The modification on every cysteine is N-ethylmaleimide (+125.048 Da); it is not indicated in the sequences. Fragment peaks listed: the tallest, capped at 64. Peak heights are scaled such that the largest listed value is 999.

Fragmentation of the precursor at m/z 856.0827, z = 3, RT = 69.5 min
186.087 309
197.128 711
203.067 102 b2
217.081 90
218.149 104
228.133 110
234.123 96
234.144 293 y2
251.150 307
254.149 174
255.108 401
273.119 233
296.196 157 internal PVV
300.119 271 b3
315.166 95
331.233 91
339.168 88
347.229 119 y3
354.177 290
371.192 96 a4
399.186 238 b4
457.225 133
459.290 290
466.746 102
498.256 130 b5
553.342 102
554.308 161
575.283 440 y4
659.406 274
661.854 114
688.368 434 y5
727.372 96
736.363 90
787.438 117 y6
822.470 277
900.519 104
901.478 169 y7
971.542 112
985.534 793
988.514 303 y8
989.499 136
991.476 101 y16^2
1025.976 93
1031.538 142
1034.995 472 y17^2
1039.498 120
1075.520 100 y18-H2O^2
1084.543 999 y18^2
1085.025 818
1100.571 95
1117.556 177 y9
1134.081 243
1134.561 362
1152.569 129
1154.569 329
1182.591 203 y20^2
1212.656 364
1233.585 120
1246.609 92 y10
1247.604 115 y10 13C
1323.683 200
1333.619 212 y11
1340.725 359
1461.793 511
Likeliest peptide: SDPVVSYRETVSEESNVLCLSK - secure
Molecular formula: C109H176N28O41S | Error: -0.2 ppm | Share of listed intensity explained: 35% | Observed mass: 2565.226 Da
Another precursor seems to contribute: GQSVQQVYYSIGALAK/2 at m/z 856.45, with b2 186.087, y2 218.149, b3 273.119, y3 331.233, y5 459.290, y7 659.406, b7 727.372, y8 822.470, y9 985.534, y11 1212.656, y12 1340.725

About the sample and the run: Source species: Rattus norvegicus. Experimental condition: material: cardiac mitochondria; treatment: ex vivo ischemia-reperfusion; medium: hyperglycemic Krebs-Henseleit buffer. The peptides come from proteins digested with trypsin. Spectra from Q Exactive HF.